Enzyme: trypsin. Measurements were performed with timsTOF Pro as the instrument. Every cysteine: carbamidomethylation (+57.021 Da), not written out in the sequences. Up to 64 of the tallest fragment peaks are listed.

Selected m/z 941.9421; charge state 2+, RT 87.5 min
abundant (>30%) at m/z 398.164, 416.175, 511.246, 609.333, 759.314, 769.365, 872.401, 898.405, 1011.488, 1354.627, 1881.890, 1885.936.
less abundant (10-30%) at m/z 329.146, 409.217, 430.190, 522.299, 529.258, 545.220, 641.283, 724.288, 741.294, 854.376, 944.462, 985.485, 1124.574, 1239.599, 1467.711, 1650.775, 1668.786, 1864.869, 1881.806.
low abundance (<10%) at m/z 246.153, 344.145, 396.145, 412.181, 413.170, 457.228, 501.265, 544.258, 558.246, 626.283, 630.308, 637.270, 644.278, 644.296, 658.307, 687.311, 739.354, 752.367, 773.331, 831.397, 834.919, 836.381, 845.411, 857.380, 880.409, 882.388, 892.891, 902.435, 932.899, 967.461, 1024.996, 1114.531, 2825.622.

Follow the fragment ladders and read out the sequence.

The uncharged mass of the precursor at m/z 941.9421 (2+) is 1881.870 Da.

In the y series, reading runs from the C-terminus and begins at water plus a proton (19.018):
y2 246.153: +227.135 = a gap that may be A + R, or L/I + N, or Q + V (this step gives no order)
y3 409.217: +163.064 = Y
y4 522.299: +113.082 = L/I
y5 609.333: +87.034 = S
y6 769.365: +160.032 = C(+57.02)
y7 898.405: +129.040 = E
y8 1011.488: +113.083 = L/I
y9 1124.574: +113.086 = L/I
y10 1239.599: +115.025 = D
y11 1354.627: +115.028 = D
y12 1467.711: +113.084 = L/I
y14 1668.786: +201.075 = a gap that may be N + S (this step gives no order)
From the final y ion to the full peptide (MH+): 214.09 = a gap that may be D + V (this step gives no order)

Here is the b series, read from the N-terminus and starting from a proton (1.007):
b 329.146: +328.139 = a gap that this step does not resolve
b 416.175: +87.029 = S
b 529.258: +113.083 = L/I
b 644.296: +115.038 = D
b 759.314: +115.018 = D
b 872.401: +113.087 = L/I
b 985.485: +113.084 = L/I
b 1114.531: +129.046 = E

From b 329.146, y 1668.786 and the neutral mass: 114.05 = N

Result: {214.09}NSLDDLLECSLY{227.135}, incomplete where a mass is shown. Any L could be I.

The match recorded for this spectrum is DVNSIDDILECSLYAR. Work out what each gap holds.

DV weighs 214.095, for the gap of 214.09.
AR weighs 227.138, for the gap of 227.135.
Its calculated mass is 1881.878 Da, and the precursor gives 1881.870.

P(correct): 0.99
Annotated peaks: 1011.488 y8, 898.405 y7, 769.365 y6, 1354.627 y11, 511.246 b5-H2O, 398.164 b4-H2O, 609.333 y5, 416.175 b4, 759.314 b7, 872.401 b8, 854.376 b8-H2O, 1239.599 y10, 1668.786 y14, 1124.574 y9, 985.485 b9, 329.146 b3, 409.217 y3, 1650.775 y14-H2O, 430.190 int. NSID, 741.294 b7-H2O, 522.299 y4, 529.258 b5, 1467.711 y12, 246.153 y2, 1114.531 b10, 880.409 y7-H2O, 967.461 b9-H2O, 457.228 int. IDDI, 644.296 b6, 626.283 b6-H2O, 501.265 a5, 344.145 int. IDD